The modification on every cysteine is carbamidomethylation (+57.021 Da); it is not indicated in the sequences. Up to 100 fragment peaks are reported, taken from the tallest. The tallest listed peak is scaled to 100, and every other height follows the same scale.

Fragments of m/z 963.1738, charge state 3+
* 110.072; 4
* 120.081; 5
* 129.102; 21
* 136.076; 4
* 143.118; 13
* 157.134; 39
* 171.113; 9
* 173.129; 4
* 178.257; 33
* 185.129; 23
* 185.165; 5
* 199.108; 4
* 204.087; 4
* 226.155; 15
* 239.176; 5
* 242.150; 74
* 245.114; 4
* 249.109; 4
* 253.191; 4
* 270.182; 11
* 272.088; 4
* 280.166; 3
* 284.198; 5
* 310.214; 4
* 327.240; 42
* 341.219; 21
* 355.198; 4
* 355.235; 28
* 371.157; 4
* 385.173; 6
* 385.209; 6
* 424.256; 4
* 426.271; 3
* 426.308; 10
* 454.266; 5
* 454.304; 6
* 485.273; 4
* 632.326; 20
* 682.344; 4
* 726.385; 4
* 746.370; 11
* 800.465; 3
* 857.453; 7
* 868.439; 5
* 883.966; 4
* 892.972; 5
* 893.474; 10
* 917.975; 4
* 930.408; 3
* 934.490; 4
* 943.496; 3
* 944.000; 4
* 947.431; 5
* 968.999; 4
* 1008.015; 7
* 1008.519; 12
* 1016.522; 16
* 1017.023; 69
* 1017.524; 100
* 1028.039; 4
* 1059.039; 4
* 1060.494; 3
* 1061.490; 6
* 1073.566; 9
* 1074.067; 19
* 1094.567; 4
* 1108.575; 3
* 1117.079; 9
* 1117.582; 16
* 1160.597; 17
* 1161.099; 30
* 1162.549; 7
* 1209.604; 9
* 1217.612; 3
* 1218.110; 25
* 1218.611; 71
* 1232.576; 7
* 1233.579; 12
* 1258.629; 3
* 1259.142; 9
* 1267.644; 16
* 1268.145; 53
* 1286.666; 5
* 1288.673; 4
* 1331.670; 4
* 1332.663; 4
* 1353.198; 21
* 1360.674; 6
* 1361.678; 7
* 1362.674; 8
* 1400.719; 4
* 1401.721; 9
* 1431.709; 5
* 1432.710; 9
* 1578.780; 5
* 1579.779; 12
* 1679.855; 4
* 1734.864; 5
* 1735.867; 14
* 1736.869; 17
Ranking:
- AIGLVDSSLPTVGVFAKATAQDNPKSATE [confident]
Chemical formula: C126H207N33O44
Calculated mass: 2886.4975 Da
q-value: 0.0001
Taxon: Homo sapiens
Measured neutral mass: 2886.500 Da
Order not fixed by the main ion series: A1-I2, D6-L9, P10-V12, G13-V14, A18-T19, A20-D22, P24-A27, T28-E29
Fragment annotation: 120.081 imm F, 157.134 a2, 185.129 b2, 242.150 b3, 249.109 y2, 270.182 int GLV, 284.198 int IGL, 327.240 a4, 355.198 int PTVG, 355.235 b4, 385.209 int GLVD, 426.308 a5, 454.266 int PTVGV, 454.304 b5, 485.273 int PKSAT, 632.326 y6, 746.370 y7, 1008.015 y20-NH3++, 1008.519 y20-NH3++ 13C, 1016.522 y20++, 1060.494 y10, 1217.612 y24++, 1232.576 y12, 1258.629 y25-NH3++, 1360.674 y13, 1361.678 y13 13C, 1362.674 y13 13C2, 1431.709 y14, 1578.780 y15, 1734.864 y17

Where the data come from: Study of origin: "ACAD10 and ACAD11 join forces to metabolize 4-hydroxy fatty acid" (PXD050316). The sample derives from Homo sapiens. Conditions of this sample: material: cell lysate affinity pull-down; extract: anti-HA pull-down. Cleaved with Glu-C. The measurements used Orbitrap Fusion Lumos as the mass spectrometer and HCD for fragmentation.